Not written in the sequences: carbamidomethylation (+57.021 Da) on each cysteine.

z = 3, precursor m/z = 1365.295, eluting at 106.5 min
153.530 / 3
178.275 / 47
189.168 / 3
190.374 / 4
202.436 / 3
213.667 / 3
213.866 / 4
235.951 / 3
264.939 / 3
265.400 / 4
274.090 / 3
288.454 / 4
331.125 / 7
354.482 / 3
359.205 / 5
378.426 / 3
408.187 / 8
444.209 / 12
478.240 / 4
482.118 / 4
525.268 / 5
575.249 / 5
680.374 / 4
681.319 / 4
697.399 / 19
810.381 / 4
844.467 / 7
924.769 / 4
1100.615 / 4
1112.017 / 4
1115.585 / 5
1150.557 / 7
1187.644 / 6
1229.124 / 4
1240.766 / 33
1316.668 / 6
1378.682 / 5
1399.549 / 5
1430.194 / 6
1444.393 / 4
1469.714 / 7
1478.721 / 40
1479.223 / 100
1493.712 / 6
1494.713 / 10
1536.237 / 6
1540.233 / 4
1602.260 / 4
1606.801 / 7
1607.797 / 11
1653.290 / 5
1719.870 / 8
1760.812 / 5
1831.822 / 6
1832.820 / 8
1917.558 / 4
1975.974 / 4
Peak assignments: 697.399 [y6] | 844.467 [y7] | 1187.644 [y10] | 1229.124 [y21++] | 1430.194 [y25++] | 1478.721 [y26++] | 1536.237 [y27++] | 331.125 [b3] | 444.209 [b4] | 575.249 [b5] | 680.374 [y6-NH3] | 1469.714 [y26-H2O++] | 1479.223 [y26++ 13C]
Leading candidate: SENLMDTTMDPPSSMNDALREVVEDETELFPPNLTR
Certainty: 0.90
Competing matches: n/a
Modified residues: none
Molecular formula: C171H273N45O65S3
Calculated monoisotopic mass: 4092.8602 Da
Backbone bonds with an ion: 10 of 35
Precursor neutral mass: 4092.863 Da

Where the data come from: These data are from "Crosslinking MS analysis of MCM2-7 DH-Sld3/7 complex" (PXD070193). Biological source: Saccharomyces cerevisiae. Experimental condition: run type: fraction series; material: purified MCM2-7 double hexamer-Sld3/Sld7 protein complex; treatment: BS3 crosslinking; dose: 5 mM BS3; extract: tryptic peptides, size exclusion enriched crosslinked peptides; fraction: SEC fraction 9. The digest was prepared with trypsin. Which instrument? Orbitrap Fusion Lumos.